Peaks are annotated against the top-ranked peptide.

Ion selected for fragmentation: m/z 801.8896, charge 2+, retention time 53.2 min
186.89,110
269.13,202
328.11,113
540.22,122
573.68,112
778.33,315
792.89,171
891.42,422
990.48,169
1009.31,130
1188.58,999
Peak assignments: 778.33 -> y7, 891.42 -> y8 +I, 990.48 -> y9 +V, 1188.58 -> y11 +PT, 269.13 -> b3-H2O, 792.89 -> precursor-H2O++
Peptide: QGTQPTVIENSEGSR
Probability: 90%
Modifications: none | Formula: C64H107N21O27 | Monoisotopic mass: 1601.7645 Da | Mass error: +0.1 ppm | From protein: Chaperone protein DnaK (dnaK, Q8KEP3) | Taxon: Chlorobaculum tepidum | Neutral mass: 1601.765 Da | Cleavage: one end was not made by the enzyme | Stretches of unproven order: Q1-Q4, P5-T6, E9-R15

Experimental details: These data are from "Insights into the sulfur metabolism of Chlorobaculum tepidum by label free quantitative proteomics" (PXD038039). This sample is of Chlorobaculum tepidum TLS origin. Recorded for this sample: material: whole cell lysate; time: 20 hours post incubation. Digest: trypsin. The experiment used HCD for fragmentation.